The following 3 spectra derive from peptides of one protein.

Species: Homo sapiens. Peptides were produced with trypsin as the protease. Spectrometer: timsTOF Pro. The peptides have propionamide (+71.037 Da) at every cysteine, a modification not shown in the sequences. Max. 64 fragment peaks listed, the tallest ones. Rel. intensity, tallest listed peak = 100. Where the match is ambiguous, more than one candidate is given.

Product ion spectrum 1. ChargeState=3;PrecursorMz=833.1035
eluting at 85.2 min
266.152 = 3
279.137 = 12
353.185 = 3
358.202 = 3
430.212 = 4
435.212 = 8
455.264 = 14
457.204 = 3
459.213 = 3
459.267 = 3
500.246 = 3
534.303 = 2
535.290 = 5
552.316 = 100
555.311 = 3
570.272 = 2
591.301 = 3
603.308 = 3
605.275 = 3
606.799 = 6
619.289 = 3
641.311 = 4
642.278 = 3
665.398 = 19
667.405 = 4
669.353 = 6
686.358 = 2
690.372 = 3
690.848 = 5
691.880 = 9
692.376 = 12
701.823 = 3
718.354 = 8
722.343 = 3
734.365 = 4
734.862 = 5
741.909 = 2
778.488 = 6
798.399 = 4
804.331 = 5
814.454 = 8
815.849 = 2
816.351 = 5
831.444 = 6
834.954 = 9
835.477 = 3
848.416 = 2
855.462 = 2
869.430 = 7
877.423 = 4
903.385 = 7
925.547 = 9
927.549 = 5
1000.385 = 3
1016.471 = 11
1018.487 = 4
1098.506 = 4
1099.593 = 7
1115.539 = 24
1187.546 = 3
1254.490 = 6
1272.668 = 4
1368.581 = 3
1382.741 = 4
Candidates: {"VISPTGNEAM(ox)VPSVCFLIPPPNK": "secure, 99%"}
Matched peaks:
y3+: 358.202
y4+: 455.264
y5+: 552.316
y6+: 665.398
y7+: 778.488
y8+: 925.547
y9+: 1099.593
y12+: 1382.741
y12++: 691.880
b6+: 555.311
b7+: 669.353
b8+: 798.399
b9+: 869.430
b10+: 1016.471
b11+: 1115.539
y5-NH3+: 535.290
b11-NH3+: 1098.506
internal-PSVCF: 605.275
internal-PSVCFL: 718.354
y12++ M+1: 692.376

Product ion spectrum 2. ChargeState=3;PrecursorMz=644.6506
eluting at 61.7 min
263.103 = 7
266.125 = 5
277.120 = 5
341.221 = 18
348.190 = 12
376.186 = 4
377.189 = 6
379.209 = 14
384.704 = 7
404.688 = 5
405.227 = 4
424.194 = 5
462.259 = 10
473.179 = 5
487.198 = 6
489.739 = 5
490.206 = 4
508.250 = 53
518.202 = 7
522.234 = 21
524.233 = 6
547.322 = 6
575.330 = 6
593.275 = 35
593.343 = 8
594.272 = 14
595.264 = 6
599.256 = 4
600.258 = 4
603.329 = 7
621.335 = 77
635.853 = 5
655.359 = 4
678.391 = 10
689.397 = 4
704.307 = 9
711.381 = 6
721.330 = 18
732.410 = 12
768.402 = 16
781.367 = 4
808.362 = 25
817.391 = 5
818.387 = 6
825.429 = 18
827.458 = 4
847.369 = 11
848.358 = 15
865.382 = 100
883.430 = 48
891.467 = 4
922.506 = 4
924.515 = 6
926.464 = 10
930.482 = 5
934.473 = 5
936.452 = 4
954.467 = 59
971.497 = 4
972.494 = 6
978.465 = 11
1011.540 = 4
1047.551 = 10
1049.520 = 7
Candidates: {"HQLEIFDALGSQACSNK": "secure, 99%"}
Matched peaks:
y3+: 348.190
y4+: 522.234
y5+: 593.275
y6+: 721.330
y7+: 808.362
y7++: 404.688
y8+: 865.382
y9+: 978.465
y9++: 489.739
b2+: 266.125
b3+: 379.209
b4+: 508.250
b5+: 621.335
b6+: 768.402
b6++: 384.704
b7+: 883.430
b8+: 954.467
y6-NH3+: 704.307
y8-H2O+: 847.369
y8-NH3+: 848.358
y8-H2O++: 424.194
b5-H2O+: 603.329
b8-H2O+: 936.452
a5+: 593.343
internal-FD: 263.103
internal-IFD: 376.186

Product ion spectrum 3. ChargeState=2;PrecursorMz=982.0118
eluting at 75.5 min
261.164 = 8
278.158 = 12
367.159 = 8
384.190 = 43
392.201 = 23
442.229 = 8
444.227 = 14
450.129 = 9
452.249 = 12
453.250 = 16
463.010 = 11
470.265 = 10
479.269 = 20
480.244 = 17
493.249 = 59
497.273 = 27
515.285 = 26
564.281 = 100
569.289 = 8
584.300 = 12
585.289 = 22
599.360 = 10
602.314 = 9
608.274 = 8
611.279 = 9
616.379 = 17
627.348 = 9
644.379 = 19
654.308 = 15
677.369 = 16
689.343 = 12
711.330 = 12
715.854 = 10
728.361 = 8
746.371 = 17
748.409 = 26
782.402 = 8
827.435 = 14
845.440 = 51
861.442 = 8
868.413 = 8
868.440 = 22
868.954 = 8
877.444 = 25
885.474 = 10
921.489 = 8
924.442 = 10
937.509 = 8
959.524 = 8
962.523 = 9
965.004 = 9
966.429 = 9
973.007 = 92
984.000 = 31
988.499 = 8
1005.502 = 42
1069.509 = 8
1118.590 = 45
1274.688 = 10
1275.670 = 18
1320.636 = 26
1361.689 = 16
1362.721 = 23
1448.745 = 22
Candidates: {"QVSSLSSGVIQEALATNMK": "secure, 99%"}
Matched peaks:
y2+: 278.158
y3+: 392.201
y4+: 493.249
y5+: 564.281
y6+: 677.369
y7+: 748.409
y8+: 877.444
y9+: 1005.502
y10+: 1118.590
y12+: 1274.688
y13+: 1361.689
y14+: 1448.745
y17++: 868.440
b5+: 515.285
b6+: 602.314
b7+: 689.343
b8+: 746.371
b9+: 845.440
b4-H2O+: 384.190
b5-H2O+: 497.273
b6-H2O+: 584.300
b6-NH3+: 585.289
b8-H2O+: 728.361
b9-H2O+: 827.435
prec-H2O++: 973.007
internal-IQEA: 442.229
internal-VIQE: 470.265

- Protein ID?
  Microtubule-actin cross-linking factor 1, isoforms 1/2/3/4/5 (MACF1, Q9UPN3).